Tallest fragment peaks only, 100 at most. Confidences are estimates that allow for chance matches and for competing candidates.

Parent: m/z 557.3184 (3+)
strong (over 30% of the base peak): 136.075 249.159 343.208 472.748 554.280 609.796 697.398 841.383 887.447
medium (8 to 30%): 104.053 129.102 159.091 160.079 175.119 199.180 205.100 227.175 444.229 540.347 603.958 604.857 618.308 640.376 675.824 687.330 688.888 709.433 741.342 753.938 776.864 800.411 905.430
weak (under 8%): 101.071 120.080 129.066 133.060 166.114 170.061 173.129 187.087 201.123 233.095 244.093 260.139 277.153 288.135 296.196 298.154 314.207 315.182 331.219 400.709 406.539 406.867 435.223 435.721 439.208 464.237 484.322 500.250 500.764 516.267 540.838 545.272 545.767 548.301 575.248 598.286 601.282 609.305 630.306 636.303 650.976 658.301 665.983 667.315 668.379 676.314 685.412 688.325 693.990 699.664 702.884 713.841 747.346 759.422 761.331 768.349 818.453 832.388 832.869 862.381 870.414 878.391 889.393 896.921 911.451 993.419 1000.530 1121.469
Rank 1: YINAETRIPQPVIR [almost certain, 99%]
Calculated monoisotopic mass: 1668.9311 Da; Error: +1.3 ppm; Share of listed intensity explained: 30%; Protein match: Ferredoxin (Amuc_1611, B2ULY7); Species: Akkermansia muciniphila; Neutral mass: 1668.933 Da; Residues the ladder does not order: E5-I8, P9-Q10, P11-I13
Fragment assignments:
m/z 175.12: y1+
m/z 484.32: y4+
m/z 709.43: y6+
m/z 604.86: y10++
m/z 640.38: y11++
m/z 697.40: y12++
m/z 753.94: y13++
m/z 277.15: b2+
m/z 688.89: y12-NH3++
m/z 472.75: b8-NH3++
m/z 249.16: a2+
m/z 101.07: Imm-Q
m/z 136.08: Imm-Y
Probably mixed in: MTWKEAMDQYGSDKPERR [z=4] - b2+ 233.10, y2+ 331.22, b5+ 676.31, y5+ 685.41, b6+ 747.35, b7+ 878.39, b8+ 993.42, b9+ 1121.47

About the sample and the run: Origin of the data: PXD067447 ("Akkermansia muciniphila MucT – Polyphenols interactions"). This sample is of Akkermansia muciniphila ATCC BAA-835 origin. Peptides were produced with trypsin as the protease. Note that the data were acquired on Orbitrap Exploris 480 with HCD fragmentation.